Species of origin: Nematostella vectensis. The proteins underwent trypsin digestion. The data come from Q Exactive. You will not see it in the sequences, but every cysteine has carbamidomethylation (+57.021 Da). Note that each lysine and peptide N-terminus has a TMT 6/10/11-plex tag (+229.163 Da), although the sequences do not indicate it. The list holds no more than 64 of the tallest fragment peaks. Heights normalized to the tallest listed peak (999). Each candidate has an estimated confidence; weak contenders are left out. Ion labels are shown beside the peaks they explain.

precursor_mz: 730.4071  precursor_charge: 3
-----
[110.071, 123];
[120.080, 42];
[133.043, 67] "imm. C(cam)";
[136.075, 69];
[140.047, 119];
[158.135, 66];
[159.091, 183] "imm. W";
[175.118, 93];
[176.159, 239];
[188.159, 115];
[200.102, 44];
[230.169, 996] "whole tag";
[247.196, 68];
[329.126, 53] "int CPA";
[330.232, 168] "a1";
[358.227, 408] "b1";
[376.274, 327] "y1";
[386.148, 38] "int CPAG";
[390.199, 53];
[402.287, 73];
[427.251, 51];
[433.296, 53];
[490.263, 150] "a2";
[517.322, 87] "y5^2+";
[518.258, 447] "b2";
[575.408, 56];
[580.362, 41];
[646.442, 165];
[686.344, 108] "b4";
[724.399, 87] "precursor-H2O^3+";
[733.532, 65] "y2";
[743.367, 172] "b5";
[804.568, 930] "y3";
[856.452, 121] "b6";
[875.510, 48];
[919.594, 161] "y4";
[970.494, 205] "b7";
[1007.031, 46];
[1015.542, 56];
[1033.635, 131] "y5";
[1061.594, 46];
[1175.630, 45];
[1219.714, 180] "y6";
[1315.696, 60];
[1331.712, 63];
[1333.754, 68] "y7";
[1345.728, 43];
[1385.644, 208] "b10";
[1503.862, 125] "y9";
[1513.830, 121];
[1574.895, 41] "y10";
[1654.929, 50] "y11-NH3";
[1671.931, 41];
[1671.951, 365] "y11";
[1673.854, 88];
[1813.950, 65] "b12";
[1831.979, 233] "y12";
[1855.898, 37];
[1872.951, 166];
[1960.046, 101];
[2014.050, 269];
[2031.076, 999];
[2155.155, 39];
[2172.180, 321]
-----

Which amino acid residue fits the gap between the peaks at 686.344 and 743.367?
A residue mass of 57.021, that of glycine (G), matches the observed gap of 57.023.

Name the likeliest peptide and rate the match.
QCPAGLNWNDAKK (0.99)

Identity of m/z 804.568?
m/z 804.568 is due to y3, that is, the last 3 residues (AKK), charge 1+.

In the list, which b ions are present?
b1, b2, b4, b5, b6, b7, b10 and b12.